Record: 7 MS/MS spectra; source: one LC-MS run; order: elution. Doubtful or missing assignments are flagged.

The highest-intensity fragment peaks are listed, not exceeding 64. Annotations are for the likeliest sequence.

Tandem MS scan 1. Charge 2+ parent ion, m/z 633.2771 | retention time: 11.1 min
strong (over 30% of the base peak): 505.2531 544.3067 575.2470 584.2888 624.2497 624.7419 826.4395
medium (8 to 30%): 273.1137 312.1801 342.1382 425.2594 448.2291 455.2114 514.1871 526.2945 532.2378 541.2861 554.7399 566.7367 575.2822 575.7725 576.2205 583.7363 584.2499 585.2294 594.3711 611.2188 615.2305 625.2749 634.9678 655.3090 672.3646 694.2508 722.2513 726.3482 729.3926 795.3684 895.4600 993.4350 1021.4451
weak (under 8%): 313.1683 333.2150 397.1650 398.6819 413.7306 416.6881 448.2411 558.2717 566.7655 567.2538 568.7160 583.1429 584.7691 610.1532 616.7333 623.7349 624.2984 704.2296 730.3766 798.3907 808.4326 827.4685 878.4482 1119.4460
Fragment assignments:
- y3+, 333.2150
- y5+, 544.3067
- y6+, 672.3646
- y7+, 729.3926
- y8+, 826.4395
- y8++, 413.7306
- y9+, 993.4350
- b7+, 722.2513
- b11+, 1119.4460
- y5-H2O+, 526.2945
- y8-H2O+, 808.4326
- y9-H3PO4+, 895.4600
- y9-H3PO4++, 448.2411
- y10-H3PO4++, 505.2531
- b4-H3PO4+, 342.1382
- b7-H2O+, 704.2296
- a7+, 694.2508
- p-H3PO4++, 584.2888
Shortlist:
#1 ASNS(+79.97)PGQPNSVK (prob. 99%)
PTMs: phosphorylation on S4
From protein: RNA-binding protein 25 (RBM25, P49756)

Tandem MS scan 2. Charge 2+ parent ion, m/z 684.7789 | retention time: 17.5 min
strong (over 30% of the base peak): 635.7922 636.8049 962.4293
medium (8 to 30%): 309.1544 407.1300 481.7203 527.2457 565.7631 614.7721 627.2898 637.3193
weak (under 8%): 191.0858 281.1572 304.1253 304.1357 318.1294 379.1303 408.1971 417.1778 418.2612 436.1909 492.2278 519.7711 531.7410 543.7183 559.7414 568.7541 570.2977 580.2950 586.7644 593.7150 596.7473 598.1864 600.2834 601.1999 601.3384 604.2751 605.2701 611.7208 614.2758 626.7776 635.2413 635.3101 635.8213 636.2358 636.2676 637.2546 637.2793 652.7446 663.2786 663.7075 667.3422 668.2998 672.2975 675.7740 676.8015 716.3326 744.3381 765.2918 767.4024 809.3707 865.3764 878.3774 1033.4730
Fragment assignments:
- y6+, 527.2457
- y10+, 865.3764
- y11+, 962.4293
- y11++, 481.7203
- y12+, 1033.4730
- y13++, 565.7631
- b4+, 407.1300
- y14-H3PO4++, 600.2834
- b4-H3PO4+, 309.1544
- b9-H3PO4+, 744.3381
- p-H3PO4++, 635.7922
- p-H2O++, 675.7740
- int. PGSGH, 436.1909
Shortlist:
#1 AS(+79.97)PAPGSGHPEGPGA (prob. 90%)
PTMs: phosphorylation on S2
From protein: Mitochondrial import receptor subunit TOM70 (TOMM70, O94826)

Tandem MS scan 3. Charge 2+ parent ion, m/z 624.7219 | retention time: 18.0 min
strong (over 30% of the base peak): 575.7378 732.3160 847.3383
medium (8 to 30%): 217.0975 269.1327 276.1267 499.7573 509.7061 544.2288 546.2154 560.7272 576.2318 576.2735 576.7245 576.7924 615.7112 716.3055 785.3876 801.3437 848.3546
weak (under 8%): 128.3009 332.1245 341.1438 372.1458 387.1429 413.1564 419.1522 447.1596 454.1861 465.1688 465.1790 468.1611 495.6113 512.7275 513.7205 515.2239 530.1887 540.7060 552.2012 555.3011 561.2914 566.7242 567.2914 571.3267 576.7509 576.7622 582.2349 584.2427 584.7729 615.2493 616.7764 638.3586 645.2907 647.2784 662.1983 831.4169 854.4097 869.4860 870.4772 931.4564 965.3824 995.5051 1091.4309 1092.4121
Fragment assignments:
- y3+, 372.1458
- y5+, 544.2288
- y6+, 645.2907
- y7+, 732.3160
- y8+, 847.3383
- b4-H3PO4+, 419.1522
- p-H3PO4++, 575.7378
- p-H2O++, 615.7112
Shortlist:
#1 S(+79.97)SFDSTTAESH (prob. 80%)
#2 SS(+79.97)FDSTTAESH (prob. 20%)
From protein: 5'-AMP-activated protein kinase catalytic subunit alpha-2 (PRKAA2, P54646)

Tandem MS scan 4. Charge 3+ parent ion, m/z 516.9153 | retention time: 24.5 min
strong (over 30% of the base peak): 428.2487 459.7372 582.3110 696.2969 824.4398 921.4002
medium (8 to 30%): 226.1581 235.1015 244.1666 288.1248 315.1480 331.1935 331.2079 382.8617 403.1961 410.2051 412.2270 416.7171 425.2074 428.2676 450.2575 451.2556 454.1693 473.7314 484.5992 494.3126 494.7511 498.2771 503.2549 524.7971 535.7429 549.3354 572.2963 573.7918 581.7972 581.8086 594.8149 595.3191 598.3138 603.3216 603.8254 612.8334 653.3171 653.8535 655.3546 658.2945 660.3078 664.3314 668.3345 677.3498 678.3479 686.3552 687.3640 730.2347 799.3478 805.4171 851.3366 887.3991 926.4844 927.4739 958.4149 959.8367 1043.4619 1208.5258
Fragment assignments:
- y2+, 244.1666
- y3+, 331.1935
- y4+, 428.2487
- y6+, 696.2969
- y8+, 921.4002
- y10++, 573.7918
- b4+, 403.1961
- y6-H3PO4+, 598.3138
- y8-H3PO4++, 412.2270
- y10-H3PO4++, 524.7971
- y12-H3PO4++, 603.8254
- y13-H3PO4++, 677.3498
Shortlist:
#1 PFSAPKPQTS(+79.97)PSPK (prob. 85%)
#2 PFSAPKPQT(+79.97)SPSPK (prob. 15%)
PTMs: phosphorylation on S10
From protein: Adenylyl cyclase-associated protein 1 (CAP1, Q01518)

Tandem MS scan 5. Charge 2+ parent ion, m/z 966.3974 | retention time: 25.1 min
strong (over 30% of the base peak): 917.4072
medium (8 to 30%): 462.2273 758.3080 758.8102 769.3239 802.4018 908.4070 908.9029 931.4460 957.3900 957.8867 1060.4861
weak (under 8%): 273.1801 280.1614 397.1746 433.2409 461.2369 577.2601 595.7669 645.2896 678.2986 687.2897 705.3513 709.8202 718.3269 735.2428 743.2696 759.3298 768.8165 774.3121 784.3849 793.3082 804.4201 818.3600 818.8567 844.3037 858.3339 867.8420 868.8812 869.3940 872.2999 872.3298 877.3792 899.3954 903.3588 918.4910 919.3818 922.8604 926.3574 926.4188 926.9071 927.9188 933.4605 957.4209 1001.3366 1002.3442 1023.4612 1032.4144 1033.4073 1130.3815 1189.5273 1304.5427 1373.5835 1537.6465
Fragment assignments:
- y4+, 462.2273
- y5+, 577.2601
- y6+, 705.3513
- y7+, 802.4018
- y8+, 931.4460
- y9+, 1060.4861
- y10+, 1189.5273
- y11+, 1304.5427
- b4+, 461.2369
- b6+, 743.2696
- b7+, 872.2999
- b8+, 1001.3366
- b9+, 1130.3815
- y7-H2O+, 784.3849
- y12-H3PO4+, 1373.5835
- y12-H3PO4++, 687.2897
- y13-H3PO4++, 768.8165
- y14-H3PO4++, 818.3600
- y14-H2O++, 858.3339
- y15-H3PO4++, 868.8812
- b3-H2O+, 280.1614
- b6-H3PO4+, 645.2896
- b8-H3PO4+, 903.3588
- b9-H3PO4+, 1032.4144
- a4+, 433.2409
- a7+, 844.3037
- p-H3PO4++, 917.4072
- p-H2O++, 957.3900
- p-NH3++, 957.8867
- y13-H3PO4++ iso1, 769.3239
- y14-H3PO4++ iso1, 818.8567
- b8+ iso1, 1002.3442
Shortlist:
#1 PTVYS(+79.97)DEEEPKDESAR (prob. 99%)
PTMs: phosphorylation on S5
From protein: Membrane-associated progesterone receptor component 1 (PGRMC1, O00264)

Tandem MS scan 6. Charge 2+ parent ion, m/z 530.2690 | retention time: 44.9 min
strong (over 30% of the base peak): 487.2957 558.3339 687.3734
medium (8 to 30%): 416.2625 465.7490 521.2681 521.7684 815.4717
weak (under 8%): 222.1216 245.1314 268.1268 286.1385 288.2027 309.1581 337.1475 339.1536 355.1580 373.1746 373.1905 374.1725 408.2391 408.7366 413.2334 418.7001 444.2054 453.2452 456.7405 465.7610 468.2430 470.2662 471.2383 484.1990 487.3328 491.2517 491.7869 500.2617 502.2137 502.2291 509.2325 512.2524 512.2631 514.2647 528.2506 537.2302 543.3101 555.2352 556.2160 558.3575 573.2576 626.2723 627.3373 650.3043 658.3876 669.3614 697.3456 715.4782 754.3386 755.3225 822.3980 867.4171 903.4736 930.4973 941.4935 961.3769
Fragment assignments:
- y2+, 288.2027
- y3+, 416.2625
- y4+, 487.2957
- y5+, 558.3339
- y6+, 687.3734
- y7+, 815.4717
- y7++, 408.2391
- y8+, 930.4973
- y8++, 465.7490
- b3+, 373.1746
- b4+, 502.2137
- b5+, 573.2576
- y4-NH3+, 470.2662
- y6-H2O+, 669.3614
- y8-H2O++, 456.7405
- b3-H2O+, 355.1580
- b4-H2O+, 484.1990
- b5-H2O+, 555.2352
- b5-NH3+, 556.2160
- b6-H2O+, 626.2723
- b7-H2O+, 754.3386
- b7-NH3+, 755.3225
- b8-H2O+, 867.4171
- p-H2O++, 521.2681
- p-NH3++, 521.7684
- int. DKEA, 444.2054
Shortlist:
#1 EDKEAAQLR (prob. 99%)
PTMs: none
From protein: Elongation factor 1-delta (EEF1D, P29692)

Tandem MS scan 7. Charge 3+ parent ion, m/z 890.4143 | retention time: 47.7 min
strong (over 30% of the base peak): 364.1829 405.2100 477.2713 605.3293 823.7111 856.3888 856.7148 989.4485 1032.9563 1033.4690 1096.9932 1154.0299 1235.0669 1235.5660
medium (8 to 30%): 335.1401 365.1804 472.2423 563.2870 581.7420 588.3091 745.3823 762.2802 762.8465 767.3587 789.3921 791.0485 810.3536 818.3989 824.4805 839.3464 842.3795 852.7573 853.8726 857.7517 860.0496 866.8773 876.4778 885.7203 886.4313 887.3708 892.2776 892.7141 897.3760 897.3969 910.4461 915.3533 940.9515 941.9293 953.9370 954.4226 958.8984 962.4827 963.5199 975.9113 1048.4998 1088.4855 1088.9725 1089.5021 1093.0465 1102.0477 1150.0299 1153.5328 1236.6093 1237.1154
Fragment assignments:
- y8+, 789.3921
- y15++, 810.3536
- y16++, 853.8726
- y17++, 897.3969
- y18++, 953.9370
- y20++, 1032.9563
- y21++, 1096.9932
- y22++, 1153.5328
- y23++, 1235.0669
- y23+++, 823.7111
- b3+, 364.1829
- b4+, 477.2713
- b5+, 605.3293
- b8+, 876.4778
- b9+, 963.5199
- b17++, 940.9515
- b18++, 989.4485
- b21++, 1150.0299
- y21-NH3++, 1088.4855
- b5-NH3+, 588.3091
- b7-H2O+, 745.3823
- b16-H3PO4++, 818.3989
- p-H3PO4+++, 857.7517
- int. YLQ, 405.2100
- y22++ iso1, 1154.0299
- y23++ iso1, 1235.5660
Shortlist:
#1 TVYLQSALSSSTS(+79.97)AEKFPSPHPSPA (prob. 35%)
#2 TVYLQSALSSS(+79.97)TSAEKFPSPHPSPA (prob. 30%)
#3 TVYLQSALSSSTSAEKFPS(+79.97)PHPSPA (prob. 15%)
#4 TVYLQSALSSST(+79.97)SAEKFPSPHPSPA (prob. 10%)
From protein: Etoposide-induced protein 2.4 homolog (EI24, O14681)

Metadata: The biological source of the sample is Homo sapiens. Enzyme: trypsin. The mass spectrometer was autoflex.